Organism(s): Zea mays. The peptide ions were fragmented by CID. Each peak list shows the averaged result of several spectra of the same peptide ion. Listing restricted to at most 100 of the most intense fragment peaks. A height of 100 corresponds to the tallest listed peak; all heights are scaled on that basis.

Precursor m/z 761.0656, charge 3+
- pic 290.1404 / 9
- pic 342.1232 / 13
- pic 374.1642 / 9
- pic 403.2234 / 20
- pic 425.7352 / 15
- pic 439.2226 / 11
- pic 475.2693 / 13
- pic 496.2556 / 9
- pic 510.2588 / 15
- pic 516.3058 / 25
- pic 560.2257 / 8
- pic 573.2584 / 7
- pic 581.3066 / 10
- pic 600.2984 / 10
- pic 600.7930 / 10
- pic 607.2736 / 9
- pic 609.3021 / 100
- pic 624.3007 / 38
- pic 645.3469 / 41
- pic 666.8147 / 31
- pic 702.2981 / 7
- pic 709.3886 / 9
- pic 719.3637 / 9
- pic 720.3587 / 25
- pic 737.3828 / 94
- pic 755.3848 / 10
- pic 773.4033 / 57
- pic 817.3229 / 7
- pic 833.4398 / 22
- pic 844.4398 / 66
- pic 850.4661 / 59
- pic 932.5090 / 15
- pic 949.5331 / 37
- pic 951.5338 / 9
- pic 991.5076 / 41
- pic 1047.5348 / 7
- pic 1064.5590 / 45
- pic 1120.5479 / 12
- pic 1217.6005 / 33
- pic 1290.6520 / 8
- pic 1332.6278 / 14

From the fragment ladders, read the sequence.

The precursor m/z of 761.0656 at charge 3+ translates to a neutral mass of 2280.175 Da.

The y series is read from the C-terminus and starts from water plus a proton (19.018):
y2 290.1404: +271.1226 = a mass that would fit D + R
y3 403.2234: +113.0830 = L/I
y4 516.3058: +113.0824 = L/I
y5 645.3469: +129.0411 = E
y6 773.4033: +128.0564 = Q
y7 844.4398: +71.0365 = A
y8 991.5076: +147.0678 = F
y9 1120.5479: +129.0403 = E
y10 1217.6005: +97.0526 = P
y11 1332.6278: +115.0273 = D
Remainder from the last y ion to MH+: 948.55 = unidentified residues

For the b series, read from the N-terminus and start from a proton (1.007):
b ion 439.2226: +438.2153 = unidentified residues
b ion 510.2588: +71.0362 = A
b ion 624.3007: +114.0419 = N
b ion 737.3828: +113.0821 = L/I
b ion 850.4661: +113.0833 = L/I
b ion 949.5331: +99.0670 = V
b ion 1064.5590: +115.0259 = D
b ion 1290.6520: +226.0930 = a mass that would fit E + P

The steps fix (438.2153 Da)ANLLVDPEFAQELL(271.1226 Da), where a mass stands for residues that they leave open. L = Leu or Ile.

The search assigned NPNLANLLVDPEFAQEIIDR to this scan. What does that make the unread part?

- NPNL: calculated 438.223, observed 438.2153
- DR: calculated 271.128, observed 271.1226
The whole peptide comes to 2280.175 Da, against 2280.175 measured.

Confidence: very high
Assigned peaks: 290.1404: y2, 342.1232: int(DPE), 374.1642: int(PEF), 403.2234: y3, 439.2226: b4, 496.2556: y8²⁺, 510.2588: b5, 516.3058: y4, 573.2584: int(PEFAQ), 600.2984: y10-H2O²⁺, 600.7930: y10-NH3²⁺, 607.2736: b6-NH3, 609.3021: y10²⁺, 624.3007: b6, 645.3469: y5, 666.8147: y11²⁺, 702.2981: int(PEFAQE), 709.3886: a7, 720.3587: b7-NH3, 737.3828: b7, 755.3848: prec-NH3³⁺, 773.4033: y6, 833.4398: b8-NH3, 844.4398: y7, 850.4661: b8, 932.5090: b9-NH3, 949.5331: b9, 991.5076: y8, 1047.5348: b10-NH3, 1064.5590: b10, 1120.5479: y9, 1217.6005: y10, 1290.6520: b12, 1332.6278: y11